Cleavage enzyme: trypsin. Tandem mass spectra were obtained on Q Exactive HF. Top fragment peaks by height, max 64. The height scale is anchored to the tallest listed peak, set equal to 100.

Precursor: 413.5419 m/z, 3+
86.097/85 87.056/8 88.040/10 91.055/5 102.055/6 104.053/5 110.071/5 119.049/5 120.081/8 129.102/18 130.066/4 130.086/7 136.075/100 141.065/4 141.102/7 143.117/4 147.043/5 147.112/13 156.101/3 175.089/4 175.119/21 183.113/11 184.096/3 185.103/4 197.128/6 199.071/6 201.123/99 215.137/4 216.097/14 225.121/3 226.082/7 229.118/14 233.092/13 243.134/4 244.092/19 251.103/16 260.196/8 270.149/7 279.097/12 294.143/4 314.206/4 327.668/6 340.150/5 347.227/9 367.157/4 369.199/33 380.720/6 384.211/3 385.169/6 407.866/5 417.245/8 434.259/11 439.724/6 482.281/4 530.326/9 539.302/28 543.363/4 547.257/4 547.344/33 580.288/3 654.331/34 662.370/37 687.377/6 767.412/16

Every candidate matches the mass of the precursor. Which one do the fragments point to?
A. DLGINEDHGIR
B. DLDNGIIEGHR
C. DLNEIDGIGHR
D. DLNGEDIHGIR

Option C. Number of matched b and y ions: 3 for A, 4 for B, 10 for C and 3 for D.

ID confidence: confident, 99%
Annotation: 175.119 -> y1, 369.199 -> y3, 185.103 -> y3^2, 482.281 -> y4, 539.302 -> y5, 654.331 -> y6, 327.668 -> y6^2, 767.412 -> y7, 384.211 -> y7^2, 229.118 -> b2, 439.724 -> y8-18^2, 88.040 -> a1, 201.123 -> a2, 407.866 -> precursor-17^3, 215.137 -> int(EI-28), 216.097 -> int(NE-28), 225.121 -> int(EI-18), 226.082 -> int(NE-18), 243.134 -> int(EI), 244.092 -> int(NE), 86.097 -> Imm-L/I, 87.056 -> Imm-N, 102.055 -> Imm-E, 110.071 -> Imm-H